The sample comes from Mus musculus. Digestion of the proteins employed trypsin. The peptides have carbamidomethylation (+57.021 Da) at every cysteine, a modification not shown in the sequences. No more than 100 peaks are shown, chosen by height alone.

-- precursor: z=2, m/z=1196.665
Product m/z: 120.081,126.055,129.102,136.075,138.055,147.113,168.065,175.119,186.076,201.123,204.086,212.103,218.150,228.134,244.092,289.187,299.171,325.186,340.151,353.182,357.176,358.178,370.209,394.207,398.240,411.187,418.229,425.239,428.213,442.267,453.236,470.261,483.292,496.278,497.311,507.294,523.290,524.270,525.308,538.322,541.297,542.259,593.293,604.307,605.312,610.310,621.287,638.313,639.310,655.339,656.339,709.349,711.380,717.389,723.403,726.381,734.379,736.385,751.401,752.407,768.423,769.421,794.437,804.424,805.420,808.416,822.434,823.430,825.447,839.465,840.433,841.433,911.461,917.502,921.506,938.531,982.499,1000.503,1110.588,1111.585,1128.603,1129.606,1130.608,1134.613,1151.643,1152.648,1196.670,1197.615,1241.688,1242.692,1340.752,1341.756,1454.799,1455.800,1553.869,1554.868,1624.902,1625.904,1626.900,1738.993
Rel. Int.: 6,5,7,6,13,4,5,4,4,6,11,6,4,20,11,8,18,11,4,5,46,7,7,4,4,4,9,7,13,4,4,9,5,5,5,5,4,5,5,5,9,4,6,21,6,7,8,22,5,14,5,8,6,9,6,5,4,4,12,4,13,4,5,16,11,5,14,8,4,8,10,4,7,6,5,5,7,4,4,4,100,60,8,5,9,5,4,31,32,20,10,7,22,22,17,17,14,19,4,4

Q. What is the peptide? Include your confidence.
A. LNEIANLAVNVIPNLSLWEAAK, 95%

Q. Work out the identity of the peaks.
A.
147.113  y1
218.150  y2
289.187  y3
418.229  y4
604.307  y5
717.389  y6
804.424  y7
917.502  y8
1128.603  y10
1241.688  y11
1340.752  y12
1454.799  y13
1553.869  y14
1624.902  y15
228.134  b2
357.176  b3
470.261  b4
541.297  b5
655.339  b6
768.423  b7
839.465  b8
938.531  b9
1151.643  b11
129.102  y1-H2O
201.123  y2-NH3
1110.588  y10-H2O
340.151  b3-NH3
453.236  b4-NH3
523.290  b5-H2O
524.270  b5-NH3
638.313  b6-NH3
751.401  b7-NH3
822.434  b8-NH3
921.506  b9-NH3
1134.613  b11-NH3
442.267  a4
1196.670  p^2
212.103  int. PN
244.092  int. NE
299.171  int. IAN
325.186  int. IPN
370.209  int. ANLA
398.240  int. NLAV
428.213  int. NEIA
711.380  int. PNLSLW
358.178  b3+i
605.312  y5+i
656.339  b6+i
752.407  b7-NH3+i
769.421  b7+i
805.420  y7+i
823.430  b8-NH3+i
1111.585  y10-H2O+i
1129.606  y10+i
1130.608  y10+2i
1152.648  b11+i
1242.692  y11+i
1341.756  y12+i
1455.800  y13+i
1554.868  y14+i
1625.904  y15+i
1626.900  y15+2i

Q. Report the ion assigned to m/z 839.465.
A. m/z: 839.465 | Ion: b8 | Description: the first 8 residues (LNEIANLA), charge 1+